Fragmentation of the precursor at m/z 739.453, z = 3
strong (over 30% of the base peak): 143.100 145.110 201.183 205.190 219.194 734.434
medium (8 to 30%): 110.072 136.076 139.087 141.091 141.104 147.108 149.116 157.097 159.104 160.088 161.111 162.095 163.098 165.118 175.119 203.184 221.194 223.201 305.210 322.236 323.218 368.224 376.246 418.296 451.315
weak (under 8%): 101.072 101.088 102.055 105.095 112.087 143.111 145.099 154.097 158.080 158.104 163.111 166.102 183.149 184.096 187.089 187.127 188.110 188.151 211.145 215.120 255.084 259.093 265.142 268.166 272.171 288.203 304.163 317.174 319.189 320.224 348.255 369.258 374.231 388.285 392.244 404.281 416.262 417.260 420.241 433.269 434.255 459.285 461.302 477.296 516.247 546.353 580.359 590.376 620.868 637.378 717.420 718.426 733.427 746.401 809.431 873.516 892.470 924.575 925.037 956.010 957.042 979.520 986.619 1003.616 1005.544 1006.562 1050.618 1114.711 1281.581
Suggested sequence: [iTRAQ8plex]-ATLSM[Oxidation]LLK[iTRAQ8plex]PGEK[iTRAQ8plex]
How sure: very likely, 90%
Elemental formula: C78[13C]21H174N23[15N]3O27S
Share of listed intensity explained: 13%
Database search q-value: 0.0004
Species: Acanthochromis polyacanthus
Precursor neutral mass: 2215.337 Da
Ions assigned: y1 451.315 | y2 580.359 | y3 637.378 | y3^2+ 319.189 | y4 734.434 | b1 376.246 | b2 477.296 | b3 590.376 | b7 1050.618 | b2-H2O 459.285 | b7-CH4SO 986.619 | a1 348.255 | E immonium 102.055 | intact tag 305.210

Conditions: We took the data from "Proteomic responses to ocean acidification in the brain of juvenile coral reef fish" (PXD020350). Source organism: Acanthochromis polyacanthus. Whole brain proteins from AllPrep flow-through, acetone precipitated, urea lysis, trypsin digestion, Sep-Pak desalting, iTRAQ 8-plex labelling of pooled samples, SCX fractionation into 15 fractions, nanoLC-MS/MS on Q Exactive HF, positive mode, top-10 HCD, three technical replicates. Experimental condition: material: whole brain; time: juvenile, 5 weeks old; extract: protein, tryptic peptides, SCX fractionated; mixed channels: control and elevated CO2 (short-term, long-term, inter-generational) for sensitive and tolerant parental phenotypes. Cleavage enzyme: trypsin. These spectra were measured on Q Exactive HF.